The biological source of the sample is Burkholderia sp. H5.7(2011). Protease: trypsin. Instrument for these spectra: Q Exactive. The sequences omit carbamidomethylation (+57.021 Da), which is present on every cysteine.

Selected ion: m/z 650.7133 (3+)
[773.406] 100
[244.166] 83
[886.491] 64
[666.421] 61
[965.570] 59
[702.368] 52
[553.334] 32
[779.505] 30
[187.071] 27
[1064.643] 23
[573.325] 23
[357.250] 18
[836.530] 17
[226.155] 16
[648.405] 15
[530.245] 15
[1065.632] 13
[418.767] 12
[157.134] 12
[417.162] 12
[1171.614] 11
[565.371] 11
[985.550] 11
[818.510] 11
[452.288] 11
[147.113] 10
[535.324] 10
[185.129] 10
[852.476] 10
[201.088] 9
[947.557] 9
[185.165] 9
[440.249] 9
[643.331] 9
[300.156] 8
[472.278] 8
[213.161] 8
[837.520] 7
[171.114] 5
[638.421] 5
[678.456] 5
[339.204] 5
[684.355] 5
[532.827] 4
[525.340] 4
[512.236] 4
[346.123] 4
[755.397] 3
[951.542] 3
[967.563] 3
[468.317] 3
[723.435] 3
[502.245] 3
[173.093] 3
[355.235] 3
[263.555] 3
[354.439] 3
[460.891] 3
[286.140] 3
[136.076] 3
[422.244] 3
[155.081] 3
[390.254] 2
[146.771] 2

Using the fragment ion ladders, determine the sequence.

Converting the precursor at m/z 650.7133 (3+) to neutral mass gives 1949.118 Da.

Here is the y series, read from the C-terminus and starting from water plus a proton (19.018):
y1 147.113: +128.095 = K
y2 244.166: +97.053 = P
y3 357.250: +113.084 = L/I
y4 472.278: +115.028 = D
y5 573.325: +101.047 = T
y6 702.368: +129.043 = E
y7 773.406: +71.038 = A
y8 886.491: +113.085 = L/I
y9 985.550: +99.059 = V
y ion 1171.614: +186.064 = a gap (could be W, or A + D, or E + G, in either order)
How far from the last y ion to MH+? 778.51 = a gap, left open

Starting from a proton (1.007), the b series reads from the N-terminus:
b ion 440.249: +439.242 = a gap, left open
b ion 553.334: +113.085 = L/I
b ion 666.421: +113.087 = L/I
b ion 779.505: +113.084 = L/I
b ion 836.530: +57.025 = G
b ion 965.570: +129.040 = E
b ion 1064.643: +99.073 = V

That gives (439.242 Da)LLLGEVLAETDLPK; these steps do not settle the rest. L is written for L/I.

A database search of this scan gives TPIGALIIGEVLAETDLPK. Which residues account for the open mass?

TPIGA accounts for the 439.242 gap (calc. 439.243).
Whole peptide: calculated 1949.108 Da, measured 1949.118.

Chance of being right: 99%
Marked peaks: 773.406: y7 | 244.166: y2 | 886.491: y8 | 666.421: b7 | 965.570: b10 | 702.368: y6 | 553.334: b6 | 779.505: b8 | 187.071: internal GE | 1064.643: b11 | 573.325: y5 | 357.250: y3 | 836.530: b9 | 226.155: y2-H2O | 648.405: b7-H2O | 157.134: internal AL-CO | 417.162: internal AETD | 1171.614: y11 | 565.371: internal PIGALI | 985.550: y9 | 818.510: b9-H2O | 452.288: internal PIGAL | 147.113: y1 | 535.324: b6-H2O | 185.129: internal AL | 201.088: internal AE | 947.557: b10-H2O | 185.165: internal VL-CO | 440.249: b5 | 300.156: internal IGE | 472.278: y4 | 213.161: internal VL | 171.114: a2 | 638.421: a7 | 339.204: internal PIGA | 684.355: y6-H2O | 525.340: a6 | 346.123: internal ETD | 755.397: y7-H2O | 173.093: internal AE-CO | 355.235: internal IGAL | 286.140: internal GEV | 422.244: b5-H2O